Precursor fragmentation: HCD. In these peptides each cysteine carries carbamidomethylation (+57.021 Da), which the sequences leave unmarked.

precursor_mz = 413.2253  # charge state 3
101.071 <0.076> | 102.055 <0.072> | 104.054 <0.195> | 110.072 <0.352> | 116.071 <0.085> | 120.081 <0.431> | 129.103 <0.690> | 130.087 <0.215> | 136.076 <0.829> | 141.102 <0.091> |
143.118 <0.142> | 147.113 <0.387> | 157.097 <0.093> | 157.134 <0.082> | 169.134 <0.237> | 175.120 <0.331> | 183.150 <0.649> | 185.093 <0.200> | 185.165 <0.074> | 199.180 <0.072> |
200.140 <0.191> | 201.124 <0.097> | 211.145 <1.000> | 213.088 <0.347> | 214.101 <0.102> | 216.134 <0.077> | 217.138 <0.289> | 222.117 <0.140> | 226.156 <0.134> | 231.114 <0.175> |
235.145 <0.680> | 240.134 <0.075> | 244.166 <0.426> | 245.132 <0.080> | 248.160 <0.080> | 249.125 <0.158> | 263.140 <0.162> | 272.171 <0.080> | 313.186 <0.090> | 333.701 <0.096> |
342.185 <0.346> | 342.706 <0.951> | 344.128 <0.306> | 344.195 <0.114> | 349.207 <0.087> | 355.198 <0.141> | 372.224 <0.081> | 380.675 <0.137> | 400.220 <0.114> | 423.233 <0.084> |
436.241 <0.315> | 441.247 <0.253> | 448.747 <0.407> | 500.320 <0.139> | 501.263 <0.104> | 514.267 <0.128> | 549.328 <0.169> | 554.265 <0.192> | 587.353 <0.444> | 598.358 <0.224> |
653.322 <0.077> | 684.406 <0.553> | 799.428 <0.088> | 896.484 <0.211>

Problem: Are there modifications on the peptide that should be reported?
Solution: No.

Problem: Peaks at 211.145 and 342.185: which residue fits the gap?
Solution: Measured gap 131.040 versus residue mass 131.040: a match to methionine (M).

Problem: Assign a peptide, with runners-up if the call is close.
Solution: PLMPDPSKQPK - very high

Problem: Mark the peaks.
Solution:
m/z 147.113: y1
m/z 244.166: y2
m/z 372.224: y3
m/z 500.320: y4
m/z 587.353: y5
m/z 684.406: y6
m/z 342.706: y6^2
m/z 799.428: y7
m/z 400.220: y7^2
m/z 896.484: y8
m/z 448.747: y8^2
m/z 514.267: y9^2
m/z 211.145: b2
m/z 342.185: b3
m/z 554.265: b5
m/z 129.103: y1-H2O
m/z 130.087: y1-NH3
m/z 226.156: y2-H2O
m/z 355.198: y3-NH3
m/z 333.701: y6-H2O^2
m/z 183.150: a2
m/z 157.097: PS-CO internal
m/z 185.093: PS internal
m/z 213.088: PD internal
m/z 216.134: SK internal
m/z 217.138: LM-CO internal
m/z 245.132: LM internal
m/z 313.186: PSK internal
m/z 344.128: MPD internal
m/z 344.195: SKQ internal
m/z 441.247: PSKQ internal
m/z 101.071: imm Q
m/z 104.054: imm M

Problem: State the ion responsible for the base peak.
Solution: m/z 211.145 is labelled b2, which refers to the first 2 residues (PL), charge 1+.

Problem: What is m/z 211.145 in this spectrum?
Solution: The peak at m/z 211.145 is assigned to b2, which represents the first 2 residues (PL), charge 1+.